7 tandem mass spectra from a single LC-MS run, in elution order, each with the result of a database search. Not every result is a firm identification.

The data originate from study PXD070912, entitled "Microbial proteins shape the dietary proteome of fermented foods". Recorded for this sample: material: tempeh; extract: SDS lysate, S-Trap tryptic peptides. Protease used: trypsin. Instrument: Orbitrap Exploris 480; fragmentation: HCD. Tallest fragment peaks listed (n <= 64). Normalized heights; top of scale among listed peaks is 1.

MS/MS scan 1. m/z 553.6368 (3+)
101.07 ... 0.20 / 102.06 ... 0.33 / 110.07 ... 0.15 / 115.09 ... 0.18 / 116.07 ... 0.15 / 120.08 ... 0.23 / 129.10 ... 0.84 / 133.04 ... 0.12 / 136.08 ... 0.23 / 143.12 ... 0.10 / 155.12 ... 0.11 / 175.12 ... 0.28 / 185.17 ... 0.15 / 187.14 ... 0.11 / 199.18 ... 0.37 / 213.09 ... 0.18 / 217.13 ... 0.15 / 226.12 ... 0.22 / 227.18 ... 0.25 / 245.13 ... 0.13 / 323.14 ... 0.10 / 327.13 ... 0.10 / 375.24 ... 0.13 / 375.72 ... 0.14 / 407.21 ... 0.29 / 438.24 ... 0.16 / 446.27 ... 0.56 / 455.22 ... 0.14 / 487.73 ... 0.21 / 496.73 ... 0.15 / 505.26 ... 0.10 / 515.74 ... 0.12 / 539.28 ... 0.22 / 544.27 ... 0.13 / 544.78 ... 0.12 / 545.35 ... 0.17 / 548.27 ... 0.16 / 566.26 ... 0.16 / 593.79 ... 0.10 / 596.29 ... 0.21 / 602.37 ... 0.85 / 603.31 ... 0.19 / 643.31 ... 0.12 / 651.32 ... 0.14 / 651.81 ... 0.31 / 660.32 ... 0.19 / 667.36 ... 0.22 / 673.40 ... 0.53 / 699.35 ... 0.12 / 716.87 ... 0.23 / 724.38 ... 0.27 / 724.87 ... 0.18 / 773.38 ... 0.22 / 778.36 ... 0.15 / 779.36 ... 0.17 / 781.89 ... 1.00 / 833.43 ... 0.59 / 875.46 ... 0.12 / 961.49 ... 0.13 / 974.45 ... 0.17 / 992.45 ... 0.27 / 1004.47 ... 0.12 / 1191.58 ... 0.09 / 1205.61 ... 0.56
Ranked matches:
#1 LLIQNQDEMIKTGR, 90%
Explained peaks: 175.12 [y1]; 539.28 [y9++]; 1191.58 [y10]; 596.29 [y10++]; 660.32 [y11++]; 716.87 [y12++]; 227.18 [b2]; 651.32 [y11-H2O++]; 651.81 [y11-NH3++]; 199.18 [a2]; 101.07 [imm. Q]; 102.06 [imm. E]

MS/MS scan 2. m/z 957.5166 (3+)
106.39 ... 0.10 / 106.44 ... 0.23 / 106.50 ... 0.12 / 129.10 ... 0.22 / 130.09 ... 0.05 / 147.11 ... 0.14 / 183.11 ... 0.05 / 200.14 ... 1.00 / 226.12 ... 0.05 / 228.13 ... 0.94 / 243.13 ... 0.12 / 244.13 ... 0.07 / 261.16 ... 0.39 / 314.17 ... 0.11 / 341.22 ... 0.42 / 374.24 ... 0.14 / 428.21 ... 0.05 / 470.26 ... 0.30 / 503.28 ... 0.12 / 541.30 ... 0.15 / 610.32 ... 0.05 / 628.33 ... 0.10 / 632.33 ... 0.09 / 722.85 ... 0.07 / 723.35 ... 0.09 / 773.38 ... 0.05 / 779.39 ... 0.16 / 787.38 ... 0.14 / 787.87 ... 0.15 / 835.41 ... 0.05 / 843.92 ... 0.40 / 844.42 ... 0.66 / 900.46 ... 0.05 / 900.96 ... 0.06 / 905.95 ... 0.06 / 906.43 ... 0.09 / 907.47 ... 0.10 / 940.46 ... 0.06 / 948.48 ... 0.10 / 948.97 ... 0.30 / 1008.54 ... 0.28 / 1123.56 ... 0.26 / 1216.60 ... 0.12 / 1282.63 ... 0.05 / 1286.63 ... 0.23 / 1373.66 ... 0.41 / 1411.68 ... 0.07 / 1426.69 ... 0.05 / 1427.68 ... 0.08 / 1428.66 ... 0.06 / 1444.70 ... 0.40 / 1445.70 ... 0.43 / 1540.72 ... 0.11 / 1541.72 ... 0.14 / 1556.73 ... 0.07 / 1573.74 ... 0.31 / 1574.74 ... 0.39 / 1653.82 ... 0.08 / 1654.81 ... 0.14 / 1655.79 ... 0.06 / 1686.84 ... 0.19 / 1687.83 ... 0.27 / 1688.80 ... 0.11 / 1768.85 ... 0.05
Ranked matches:
#1 ALNDHHVLLEGTLLKPNMVTPGSQSAK, 60%
Explained peaks: 147.11 [y1]; 1216.60 [y12]; 787.38 [b7]; 900.46 [b8]; 129.10 [y1-H2O]; 130.09 [y1-NH3]; 200.14 [y2-H2O]; 1282.63 [b12-H2O]
Another precursor seems to contribute: NILEASYDTKFEEINK, charge 2, m/z 957.48; its peaks: 228.13 [b2]; 261.16 [y2]; 341.22 [b3]; 374.24 [y3]; 470.26 [b4]; 503.28 [y4]; 541.30 [b5]; 628.33 [b6]; 632.33 [y5]; 779.39 [y6]; 1008.54 [y8]; 1123.56 [y9]; 1286.63 [y10]; 1373.66 [y11]; 1411.68 [b12]; 1444.70 [y12]; 1540.72 [b13]; 1573.74 [y13]

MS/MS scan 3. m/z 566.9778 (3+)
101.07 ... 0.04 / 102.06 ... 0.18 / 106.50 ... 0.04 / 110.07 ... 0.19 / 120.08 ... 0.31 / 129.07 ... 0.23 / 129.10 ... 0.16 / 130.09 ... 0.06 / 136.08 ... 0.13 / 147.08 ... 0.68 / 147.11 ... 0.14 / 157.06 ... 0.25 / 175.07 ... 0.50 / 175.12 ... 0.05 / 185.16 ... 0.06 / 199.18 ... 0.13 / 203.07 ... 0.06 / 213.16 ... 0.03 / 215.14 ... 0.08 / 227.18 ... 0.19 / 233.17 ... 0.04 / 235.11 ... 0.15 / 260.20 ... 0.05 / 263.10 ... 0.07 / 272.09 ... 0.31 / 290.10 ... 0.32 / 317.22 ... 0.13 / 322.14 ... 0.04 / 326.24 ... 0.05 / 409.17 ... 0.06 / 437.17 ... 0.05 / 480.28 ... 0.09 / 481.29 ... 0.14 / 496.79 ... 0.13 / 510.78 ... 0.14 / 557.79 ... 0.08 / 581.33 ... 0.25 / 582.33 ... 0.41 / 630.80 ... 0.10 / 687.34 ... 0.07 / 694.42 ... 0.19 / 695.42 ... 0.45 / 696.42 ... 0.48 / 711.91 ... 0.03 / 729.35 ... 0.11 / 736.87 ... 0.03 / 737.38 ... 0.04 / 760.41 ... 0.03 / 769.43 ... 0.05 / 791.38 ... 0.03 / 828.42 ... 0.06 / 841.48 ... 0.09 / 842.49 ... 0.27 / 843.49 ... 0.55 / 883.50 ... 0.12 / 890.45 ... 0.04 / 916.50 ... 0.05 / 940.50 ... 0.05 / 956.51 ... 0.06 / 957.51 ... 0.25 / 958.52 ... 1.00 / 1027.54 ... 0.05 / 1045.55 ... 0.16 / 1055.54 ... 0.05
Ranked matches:
#1 LLVLGGNGFVGSHIC(+57.02)R, 90%
Explained peaks: 175.12 [y1]; 729.35 [y6]; 828.42 [y7]; 630.80 [y12++]; 687.34 [y13++]; 736.87 [y14++]; 227.18 [b2]; 326.24 [b3]; 199.18 [a2]; 110.07 [imm. H]; 120.08 [imm. F]; 737.38 [y14++ 13C]
Another precursor seems to contribute: SSDFLTYGLK, charge 2, m/z 565.79; its peaks: 147.11 [y1]; 175.07 [b2]; 260.20 [y2]; 290.10 [b3]; 317.22 [y3]; 437.17 [b4]; 480.28 [y4]; 581.33 [y5]; 694.42 [y6]; 841.48 [y7]; 956.51 [y8]

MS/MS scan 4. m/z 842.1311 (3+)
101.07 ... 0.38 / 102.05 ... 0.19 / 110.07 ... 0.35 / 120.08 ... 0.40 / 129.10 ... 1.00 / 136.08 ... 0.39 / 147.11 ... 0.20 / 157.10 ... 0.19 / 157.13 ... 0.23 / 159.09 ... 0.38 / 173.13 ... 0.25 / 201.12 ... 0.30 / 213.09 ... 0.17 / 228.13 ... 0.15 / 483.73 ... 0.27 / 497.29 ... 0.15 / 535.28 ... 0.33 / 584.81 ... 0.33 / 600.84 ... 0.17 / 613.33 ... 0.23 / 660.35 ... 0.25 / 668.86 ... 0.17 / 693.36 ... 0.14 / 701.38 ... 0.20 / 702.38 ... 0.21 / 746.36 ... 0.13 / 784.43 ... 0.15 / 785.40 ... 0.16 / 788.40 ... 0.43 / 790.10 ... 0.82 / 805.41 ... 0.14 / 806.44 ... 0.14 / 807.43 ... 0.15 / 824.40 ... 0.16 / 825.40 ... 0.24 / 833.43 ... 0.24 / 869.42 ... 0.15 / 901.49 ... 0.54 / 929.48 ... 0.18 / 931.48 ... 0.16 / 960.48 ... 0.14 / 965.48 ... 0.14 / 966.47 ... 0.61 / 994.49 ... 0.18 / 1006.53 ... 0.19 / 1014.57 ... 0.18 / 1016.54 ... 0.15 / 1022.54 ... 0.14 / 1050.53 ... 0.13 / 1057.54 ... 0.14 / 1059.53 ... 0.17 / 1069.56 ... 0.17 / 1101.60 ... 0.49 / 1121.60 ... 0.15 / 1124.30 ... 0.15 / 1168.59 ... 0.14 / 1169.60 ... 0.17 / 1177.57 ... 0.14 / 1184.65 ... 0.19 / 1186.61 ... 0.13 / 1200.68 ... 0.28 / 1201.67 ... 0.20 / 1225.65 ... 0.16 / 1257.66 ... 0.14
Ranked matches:
#1 GVPDLSKLTNAEVVSLLQYHAAAK, 90%
Explained peaks: 147.11 [y1]; 497.29 [y5]; 660.35 [y6]; 788.40 [y7]; 901.49 [y8]; 1014.57 [y9]; 1101.60 [y10]; 1200.68 [y11]; 600.84 [y11++]; 807.43 [y15++]; 1184.65 [y22++]; 790.10 [y22+++]; 157.10 [b2]; 1225.65 [b12]; 613.33 [b12++]; 201.12 [y2-NH3]; 129.10 [a2]; 101.07 [imm. Q]; 102.05 [imm. E]; 110.07 [imm. H]; 136.08 [imm. Y]

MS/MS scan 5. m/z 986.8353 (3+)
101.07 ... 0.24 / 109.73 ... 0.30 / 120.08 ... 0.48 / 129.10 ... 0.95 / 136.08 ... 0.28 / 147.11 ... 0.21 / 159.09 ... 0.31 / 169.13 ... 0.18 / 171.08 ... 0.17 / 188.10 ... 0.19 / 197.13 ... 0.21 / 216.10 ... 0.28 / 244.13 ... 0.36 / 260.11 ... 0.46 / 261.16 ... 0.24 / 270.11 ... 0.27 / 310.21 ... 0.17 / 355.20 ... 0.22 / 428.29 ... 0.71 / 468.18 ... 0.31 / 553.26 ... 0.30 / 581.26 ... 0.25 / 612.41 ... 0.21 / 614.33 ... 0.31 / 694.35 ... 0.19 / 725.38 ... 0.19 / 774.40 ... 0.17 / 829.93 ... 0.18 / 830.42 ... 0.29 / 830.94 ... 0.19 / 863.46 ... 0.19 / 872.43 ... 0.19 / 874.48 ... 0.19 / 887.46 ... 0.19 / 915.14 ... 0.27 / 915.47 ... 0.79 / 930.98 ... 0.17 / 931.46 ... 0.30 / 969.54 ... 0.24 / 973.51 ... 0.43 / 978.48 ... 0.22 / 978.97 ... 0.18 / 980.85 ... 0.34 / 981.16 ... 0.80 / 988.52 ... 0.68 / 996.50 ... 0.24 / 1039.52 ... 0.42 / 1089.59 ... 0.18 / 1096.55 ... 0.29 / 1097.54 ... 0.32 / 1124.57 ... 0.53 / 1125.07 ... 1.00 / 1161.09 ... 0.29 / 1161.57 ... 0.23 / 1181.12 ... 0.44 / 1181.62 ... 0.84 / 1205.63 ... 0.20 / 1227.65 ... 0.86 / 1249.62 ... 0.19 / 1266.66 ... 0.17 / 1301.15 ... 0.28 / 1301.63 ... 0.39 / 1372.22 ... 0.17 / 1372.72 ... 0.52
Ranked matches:
#1 QSPDGILGLSFSEDATIPEKEAAVIENK, 90%
Explained peaks: 147.11 [y1]; 261.16 [y2]; 1227.65 [y11]; 614.33 [y11++]; 1039.52 [y19++]; 1124.57 [y21++]; 1181.12 [y22++]; 1372.22 [y26++]; 915.14 [y26+++]; 216.10 [b2]; 129.10 [y1-H2O]; 244.13 [y2-NH3]; 468.18 [b5-NH3]; 581.26 [b6-NH3]; 694.35 [b7-NH3]; 863.46 [b9-H2O]; 101.07 [a1]; 188.10 [a2]; 980.85 [parent-H2O+++]; 981.16 [parent-NH3+++]; 270.11 [int. PDG]; 355.20 [int. PEK]; 120.08 [imm. F]; 915.47 [y26+++ 13C]; 1125.07 [y21++ 13C]; 1181.62 [y22++ 13C]; 1372.72 [y26++ 13C]

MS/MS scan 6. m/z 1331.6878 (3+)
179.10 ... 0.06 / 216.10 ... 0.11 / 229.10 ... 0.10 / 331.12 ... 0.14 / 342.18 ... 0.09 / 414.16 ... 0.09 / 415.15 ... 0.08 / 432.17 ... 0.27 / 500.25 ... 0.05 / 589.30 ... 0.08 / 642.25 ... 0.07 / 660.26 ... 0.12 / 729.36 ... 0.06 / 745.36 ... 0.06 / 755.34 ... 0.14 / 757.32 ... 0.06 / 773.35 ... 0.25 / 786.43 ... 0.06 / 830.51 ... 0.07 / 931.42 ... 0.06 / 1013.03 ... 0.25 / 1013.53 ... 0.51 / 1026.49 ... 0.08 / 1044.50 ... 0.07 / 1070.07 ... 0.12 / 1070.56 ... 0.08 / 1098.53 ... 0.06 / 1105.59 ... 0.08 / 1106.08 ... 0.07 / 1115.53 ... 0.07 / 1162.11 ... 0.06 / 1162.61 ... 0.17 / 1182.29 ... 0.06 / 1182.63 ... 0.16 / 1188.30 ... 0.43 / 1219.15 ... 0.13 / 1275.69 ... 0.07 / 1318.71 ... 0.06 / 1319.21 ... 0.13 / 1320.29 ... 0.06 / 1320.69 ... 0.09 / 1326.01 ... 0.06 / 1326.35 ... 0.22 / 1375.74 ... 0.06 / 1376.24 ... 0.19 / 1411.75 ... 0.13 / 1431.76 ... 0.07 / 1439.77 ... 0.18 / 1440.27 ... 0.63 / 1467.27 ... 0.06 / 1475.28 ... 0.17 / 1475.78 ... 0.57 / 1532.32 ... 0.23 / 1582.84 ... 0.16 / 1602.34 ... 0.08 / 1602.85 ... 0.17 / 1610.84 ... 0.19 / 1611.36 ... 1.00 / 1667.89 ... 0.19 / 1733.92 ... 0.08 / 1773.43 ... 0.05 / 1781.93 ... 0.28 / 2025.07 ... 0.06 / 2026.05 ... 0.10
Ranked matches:
#1 TNDTPMIGTLAGANSLLNALPEEVIQHTFNLKSQQAR, 90%
Explained peaks: 589.30 [y5]; 2025.07 [y17]; 1013.03 [y17++]; 1162.11 [y20++]; 1318.71 [y23++]; 1375.74 [y24++]; 1439.77 [y26++]; 1475.28 [y27++]; 1610.84 [y30++]; 216.10 [b2]; 331.12 [b3]; 432.17 [b4]; 660.26 [b6]; 773.35 [b7]; 931.42 [b9]; 1044.50 [b10]; 1115.53 [b11]; 179.10 [y3-NH3++]; 1781.93 [y15-NH3]; 1602.34 [y30-NH3++]; 414.16 [b4-H2O]; 415.15 [b4-NH3]; 642.25 [b6-H2O]; 755.34 [b7-H2O]; 1026.49 [b10-H2O]; 745.36 [a7]; 1326.01 [parent-NH3+++]; 342.18 [int. PMI]; 1013.53 [y17++ 13C]; 1319.21 [y23++ 13C]; 1326.35 [parent-NH3+++ 13C]; 1602.85 [y30-NH3++ 13C]

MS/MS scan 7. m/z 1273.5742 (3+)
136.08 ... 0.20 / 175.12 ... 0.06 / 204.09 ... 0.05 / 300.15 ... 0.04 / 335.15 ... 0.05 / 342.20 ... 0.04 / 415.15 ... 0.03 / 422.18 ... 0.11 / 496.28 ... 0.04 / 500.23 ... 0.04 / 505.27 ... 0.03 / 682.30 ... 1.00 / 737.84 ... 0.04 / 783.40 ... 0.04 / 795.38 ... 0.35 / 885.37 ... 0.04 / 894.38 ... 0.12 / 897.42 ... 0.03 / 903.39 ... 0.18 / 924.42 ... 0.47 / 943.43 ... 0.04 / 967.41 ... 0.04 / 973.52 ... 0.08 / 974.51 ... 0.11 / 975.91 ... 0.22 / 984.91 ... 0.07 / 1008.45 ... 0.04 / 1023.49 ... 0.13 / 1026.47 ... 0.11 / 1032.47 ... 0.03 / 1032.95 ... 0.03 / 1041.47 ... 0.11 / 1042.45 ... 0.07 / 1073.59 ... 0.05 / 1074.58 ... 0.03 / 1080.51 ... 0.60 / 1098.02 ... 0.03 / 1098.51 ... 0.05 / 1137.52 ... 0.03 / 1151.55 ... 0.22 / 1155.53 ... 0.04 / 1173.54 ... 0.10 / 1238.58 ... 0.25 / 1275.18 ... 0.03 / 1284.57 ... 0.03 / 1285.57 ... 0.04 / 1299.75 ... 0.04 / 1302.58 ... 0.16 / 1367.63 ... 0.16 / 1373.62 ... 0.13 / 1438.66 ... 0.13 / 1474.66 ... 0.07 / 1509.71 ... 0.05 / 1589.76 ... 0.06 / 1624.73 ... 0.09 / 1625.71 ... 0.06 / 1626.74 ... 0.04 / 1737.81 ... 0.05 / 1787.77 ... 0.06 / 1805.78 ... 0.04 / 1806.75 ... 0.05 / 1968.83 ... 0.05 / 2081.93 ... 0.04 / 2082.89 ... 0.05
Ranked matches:
#1 LIGPDGTENEFEATDDTYILDAAESAGVELPYSC(+57.02)R, 99%
Explained peaks: 175.12 [y1]; 335.15 [y2]; 422.18 [y3]; 682.30 [y5]; 795.38 [y6]; 924.42 [y7]; 1023.49 [y8]; 1080.51 [y9]; 1151.55 [y10]; 1238.58 [y11]; 1367.63 [y12]; 1438.66 [y13]; 1509.71 [y14]; 1624.73 [y15]; 1737.81 [y16]; 496.28 [b5]; 897.42 [b9]; 1026.47 [b10]; 1173.54 [b11]; 1302.58 [b12]; 1373.62 [b13]; 1474.66 [b14]; 1805.78 [b17]; 1968.83 [b18]; 2081.93 [b19]; 1008.45 [b10-H2O]; 1155.53 [b11-H2O]; 1284.57 [b12-H2O]; 1285.57 [b12-NH3]; 1787.77 [b17-H2O]; 300.15 [int. LDA]; 342.20 [int. ILD]; 505.27 [int. YILD]; 136.08 [imm. Y]